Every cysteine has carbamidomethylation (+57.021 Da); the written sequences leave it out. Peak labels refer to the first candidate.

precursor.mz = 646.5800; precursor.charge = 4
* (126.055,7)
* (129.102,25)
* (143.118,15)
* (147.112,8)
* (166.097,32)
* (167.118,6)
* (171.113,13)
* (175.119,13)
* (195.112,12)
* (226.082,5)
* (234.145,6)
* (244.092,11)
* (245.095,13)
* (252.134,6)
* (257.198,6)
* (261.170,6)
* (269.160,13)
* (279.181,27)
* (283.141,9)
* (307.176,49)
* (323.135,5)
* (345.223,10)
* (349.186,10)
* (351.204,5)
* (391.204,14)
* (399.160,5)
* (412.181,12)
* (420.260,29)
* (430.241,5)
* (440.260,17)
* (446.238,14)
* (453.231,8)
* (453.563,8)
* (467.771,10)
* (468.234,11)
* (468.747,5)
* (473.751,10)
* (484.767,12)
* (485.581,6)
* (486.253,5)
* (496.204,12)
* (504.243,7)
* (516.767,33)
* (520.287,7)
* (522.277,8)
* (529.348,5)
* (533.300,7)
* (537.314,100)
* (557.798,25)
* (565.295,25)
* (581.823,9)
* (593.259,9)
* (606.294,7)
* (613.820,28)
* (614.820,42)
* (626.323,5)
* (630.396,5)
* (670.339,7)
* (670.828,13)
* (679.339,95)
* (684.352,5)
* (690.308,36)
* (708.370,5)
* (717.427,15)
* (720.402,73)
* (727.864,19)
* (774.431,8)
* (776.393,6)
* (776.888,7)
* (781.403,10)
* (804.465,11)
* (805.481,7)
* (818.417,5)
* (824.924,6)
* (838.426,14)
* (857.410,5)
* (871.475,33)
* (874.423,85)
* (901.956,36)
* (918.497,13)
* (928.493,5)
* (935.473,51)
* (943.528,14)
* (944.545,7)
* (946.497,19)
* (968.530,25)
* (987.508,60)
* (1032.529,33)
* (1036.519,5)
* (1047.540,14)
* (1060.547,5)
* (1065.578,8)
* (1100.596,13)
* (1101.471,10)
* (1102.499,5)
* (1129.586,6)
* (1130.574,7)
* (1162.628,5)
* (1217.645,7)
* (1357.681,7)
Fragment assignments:
y5 537.314
b13++ 679.339
y9 935.473
b12++ 614.820
b18++ 901.956
y9-CH4SO 871.475
y10++ 516.767
y10 1032.529
KPPP internal 420.260
y12++ 613.820
b11++ 557.798
y11++ 565.295
y10-CH4SO 968.530
b2++ 129.102
b14++ 727.864
b9 946.497
y4 440.260
y8 838.426
y7++ 391.204
PPPPG internal 446.238
PM(+15.99) internal 245.095
b13-NH3++ 670.828
y1 175.119
a9 918.497
y5++ 269.160
y10-CH4SO++ 484.767
PANE internal 412.181
PPDAD internal 496.204
PP internal 195.112
NE internal 244.092
y7 781.403
PPPG internal 349.186
b9++ 473.751
y12-CH4SO++ 581.823
PAN internal 283.141
PPPDAD internal 593.259
b10++ 522.277
y11-CH4SO 1065.578
b13+++ 13C 453.563
b13+++ 453.231
b15++ 13C 776.888
PPPPD internal 504.243
b13 1357.681
b13-H2O++ 670.339
y5-NH3 520.287
b2 257.198
b14+++ 485.581
PP-CO internal 167.118
y11 1129.586
b15++ 776.393
PPG internal 252.134
b16++ 824.924
NE-H2O internal 226.082
y12-CH4SO 1162.628
y6 684.352
b9-H2O 928.493
Peptide matches:
- KKPPPPDADPANEPPPPGPM(+15.99)PPAPR (prob. 0.99)
Modified residues: oxidation on M20
Theoretical neutral mass: 2582.2951 Da
Precursor mass error: -1.6 ppm
Intensity explained: 60%
Backbone bonds with an ion: 15 of 24
Species: Homo sapiens

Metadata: The sample was obtained from Homo sapiens. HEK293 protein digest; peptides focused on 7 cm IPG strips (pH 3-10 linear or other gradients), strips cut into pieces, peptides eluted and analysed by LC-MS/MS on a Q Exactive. Experimental condition: run type: fraction series; strain: HEK293; material: cells; dose: 250 µg peptide; fraction: 05. Digestion was done with trypsin. Precursors were fragmented using HCD.